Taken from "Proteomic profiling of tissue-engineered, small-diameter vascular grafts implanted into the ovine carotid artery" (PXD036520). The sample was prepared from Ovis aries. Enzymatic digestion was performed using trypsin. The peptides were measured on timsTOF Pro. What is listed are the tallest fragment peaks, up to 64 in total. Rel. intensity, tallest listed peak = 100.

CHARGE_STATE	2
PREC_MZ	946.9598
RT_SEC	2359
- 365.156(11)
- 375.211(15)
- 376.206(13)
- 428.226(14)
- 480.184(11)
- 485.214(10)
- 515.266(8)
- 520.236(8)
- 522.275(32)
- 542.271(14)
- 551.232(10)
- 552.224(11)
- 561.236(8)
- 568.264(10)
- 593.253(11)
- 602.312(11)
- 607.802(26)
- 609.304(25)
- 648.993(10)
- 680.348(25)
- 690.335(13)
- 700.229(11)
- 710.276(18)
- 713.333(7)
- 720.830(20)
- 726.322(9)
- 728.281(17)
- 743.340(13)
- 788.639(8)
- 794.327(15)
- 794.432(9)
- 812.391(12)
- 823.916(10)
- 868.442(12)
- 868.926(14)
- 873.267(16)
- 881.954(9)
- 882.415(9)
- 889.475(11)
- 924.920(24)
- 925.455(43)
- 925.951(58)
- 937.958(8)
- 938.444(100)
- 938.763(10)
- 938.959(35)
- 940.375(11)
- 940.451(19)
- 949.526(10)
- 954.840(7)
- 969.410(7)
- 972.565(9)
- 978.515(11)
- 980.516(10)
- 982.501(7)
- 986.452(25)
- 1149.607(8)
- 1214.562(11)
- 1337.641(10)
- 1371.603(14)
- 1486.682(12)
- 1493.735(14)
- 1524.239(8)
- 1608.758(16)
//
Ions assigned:
* 375.211 = y3 +PKM
* 522.275 = y4 +F
* 609.304 = y5 +S
* 680.348 = y6 +A
* 978.515 = y9 +ANL
* 1493.735 = y14
* 868.442 = y16 2+ +KN
* 986.452 = b9
* 889.475 = y8-H2O
* 728.281 = b6-NH3
* 969.410 = b9-NH3
* 485.214 = b9-NH3 2+
* 937.958 = p-H2O 2+
* 938.444 = p-NH3 2+
* 428.226 = internal-KNNA
Leading candidate: (carb)-NKNNAC(cam)GIANLASFPKM
Reliability: moderate, 80%
Runners-up: -